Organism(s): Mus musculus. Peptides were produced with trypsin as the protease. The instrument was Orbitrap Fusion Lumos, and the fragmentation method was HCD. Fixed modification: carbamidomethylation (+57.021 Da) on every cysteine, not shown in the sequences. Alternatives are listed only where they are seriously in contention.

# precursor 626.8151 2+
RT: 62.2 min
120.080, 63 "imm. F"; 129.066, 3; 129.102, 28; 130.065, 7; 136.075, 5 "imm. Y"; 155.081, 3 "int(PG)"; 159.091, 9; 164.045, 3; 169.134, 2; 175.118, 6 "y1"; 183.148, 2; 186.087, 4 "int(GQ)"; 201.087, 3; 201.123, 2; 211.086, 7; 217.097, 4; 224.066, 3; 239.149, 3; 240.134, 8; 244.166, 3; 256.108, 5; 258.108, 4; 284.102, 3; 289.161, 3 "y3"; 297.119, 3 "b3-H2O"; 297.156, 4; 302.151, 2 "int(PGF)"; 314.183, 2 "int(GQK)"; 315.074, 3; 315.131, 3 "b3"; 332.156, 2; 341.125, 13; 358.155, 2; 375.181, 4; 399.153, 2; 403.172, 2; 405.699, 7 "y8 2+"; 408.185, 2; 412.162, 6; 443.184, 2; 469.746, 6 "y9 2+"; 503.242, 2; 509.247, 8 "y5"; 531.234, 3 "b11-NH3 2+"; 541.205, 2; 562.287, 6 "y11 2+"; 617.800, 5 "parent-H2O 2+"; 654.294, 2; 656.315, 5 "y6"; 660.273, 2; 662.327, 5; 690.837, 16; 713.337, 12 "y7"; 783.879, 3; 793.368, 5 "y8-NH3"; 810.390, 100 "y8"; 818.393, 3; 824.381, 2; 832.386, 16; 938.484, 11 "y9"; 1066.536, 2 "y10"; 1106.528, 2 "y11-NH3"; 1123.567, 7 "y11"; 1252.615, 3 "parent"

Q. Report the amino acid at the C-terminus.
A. The residue is arginine (R).

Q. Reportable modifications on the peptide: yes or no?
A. No reportable modification.

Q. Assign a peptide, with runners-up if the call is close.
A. EGQKPGFGYGGR (0.90)

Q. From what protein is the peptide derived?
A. Isoform 4 of Myelin basic protein (Mbp, P04370-4), residues 143 to 154 (other genes whose proteins hold it: 1).

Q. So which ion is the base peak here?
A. For m/z 810.390, the assignment is y8: the last 8 residues (PGFGYGGR), charge 1+.